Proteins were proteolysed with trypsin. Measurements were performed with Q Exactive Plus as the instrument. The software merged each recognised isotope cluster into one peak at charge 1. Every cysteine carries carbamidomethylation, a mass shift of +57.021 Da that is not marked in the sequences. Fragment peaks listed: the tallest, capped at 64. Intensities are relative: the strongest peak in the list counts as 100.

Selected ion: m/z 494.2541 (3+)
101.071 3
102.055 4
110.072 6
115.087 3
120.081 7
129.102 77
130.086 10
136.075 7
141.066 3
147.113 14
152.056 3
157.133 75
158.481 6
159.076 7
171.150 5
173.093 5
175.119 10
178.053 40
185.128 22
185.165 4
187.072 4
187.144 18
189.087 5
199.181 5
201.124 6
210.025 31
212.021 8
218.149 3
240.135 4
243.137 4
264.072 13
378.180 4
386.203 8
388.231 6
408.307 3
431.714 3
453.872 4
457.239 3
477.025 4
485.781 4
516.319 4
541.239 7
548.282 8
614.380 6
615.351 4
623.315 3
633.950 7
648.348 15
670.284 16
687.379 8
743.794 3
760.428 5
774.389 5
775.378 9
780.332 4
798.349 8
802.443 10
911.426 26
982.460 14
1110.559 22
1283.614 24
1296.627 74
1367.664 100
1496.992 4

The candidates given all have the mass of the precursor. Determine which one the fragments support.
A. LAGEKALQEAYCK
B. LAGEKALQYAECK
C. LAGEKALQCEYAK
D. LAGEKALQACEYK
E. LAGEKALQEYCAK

LAGEKALQEYCAK, option E. Matched b and y fragment ions: 10 for A, 9 for B, 10 for C, 9 for D and 12 for E.

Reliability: 99%
Fragment ions:
1367.664: y12
129.102: y1-H2O
157.133: a2
1296.627: y11
911.426: y7
1110.559: y9
185.128: b2
670.284: y5
147.113: y1
982.460: y8
130.086: y1-NH3
798.349: y6
386.203: int. AGEK
136.075: immonium Y
159.076: int. GE-CO
541.239: y4
201.124: y2-NH3
102.055: immonium E
187.072: int. GE
780.332: y6-H2O
378.180: y3
101.071: immonium Q
218.149: y2